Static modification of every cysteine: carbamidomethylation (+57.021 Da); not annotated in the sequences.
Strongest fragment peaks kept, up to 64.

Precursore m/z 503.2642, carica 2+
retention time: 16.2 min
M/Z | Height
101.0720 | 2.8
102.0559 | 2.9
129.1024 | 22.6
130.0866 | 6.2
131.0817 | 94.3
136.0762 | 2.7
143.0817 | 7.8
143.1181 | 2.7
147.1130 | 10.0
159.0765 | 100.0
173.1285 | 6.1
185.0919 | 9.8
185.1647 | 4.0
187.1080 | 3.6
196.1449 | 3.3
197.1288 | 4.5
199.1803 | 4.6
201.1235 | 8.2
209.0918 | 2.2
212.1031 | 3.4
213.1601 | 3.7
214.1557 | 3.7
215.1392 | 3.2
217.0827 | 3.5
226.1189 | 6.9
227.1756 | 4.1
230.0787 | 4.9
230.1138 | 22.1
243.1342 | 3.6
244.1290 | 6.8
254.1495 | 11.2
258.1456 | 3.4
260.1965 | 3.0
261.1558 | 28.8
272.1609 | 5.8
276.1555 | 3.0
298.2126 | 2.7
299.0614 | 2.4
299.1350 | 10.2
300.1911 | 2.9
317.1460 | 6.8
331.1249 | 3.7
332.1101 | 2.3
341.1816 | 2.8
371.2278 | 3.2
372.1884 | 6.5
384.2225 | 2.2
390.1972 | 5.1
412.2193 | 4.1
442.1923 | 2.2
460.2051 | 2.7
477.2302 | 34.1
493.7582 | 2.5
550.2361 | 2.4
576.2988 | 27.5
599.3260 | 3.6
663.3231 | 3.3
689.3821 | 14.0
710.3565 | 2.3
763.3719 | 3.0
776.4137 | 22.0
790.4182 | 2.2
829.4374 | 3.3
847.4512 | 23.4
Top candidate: SAASLVSENK
How sure: near certain, 99%
Mods: none
Monoisotopic mass: 1004.5138 Da
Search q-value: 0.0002
Order not fixed by the main ion series: S1-A2
Marked peaks: 159.08 [b2+], 131.08 [a2+], 477.23 [y4+], 261.16 [y2+], 576.30 [y5+], 847.45 [y8+], 129.10 [y1-H2O+], 230.11 [b3+], 776.41 [y7+], 689.38 [y6+], 254.15 [int(ASL-H2O)], 299.14 [b4-H2O+], 147.11 [y1+], 201.12 [int(SL)], 143.08 [int(AA)], 317.15 [b4+], 244.13 [y2-NH3+], 372.19 [y3-H2O+], 130.09 [y1-NH3+], 173.13 [int(SL-CO)], 272.16 [int(ASL)], 390.20 [y3+], 412.22 [b5-H2O+], 185.16 [int(LV-CO)], 331.12 [int(SEN)], 213.16 [int(LV)], 187.11 [int(VS)], 217.08 [int(SE)], 212.10 [b3-H2O+], 829.44 [y8-H2O+], 371.23 [int(ASLV)], 300.19 [int(SLV)], 102.06 [immonium E], 460.21 [y4-NH3+]

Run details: Protease for the digest: trypsin. Acquisition: HCD on Q Exactive HF.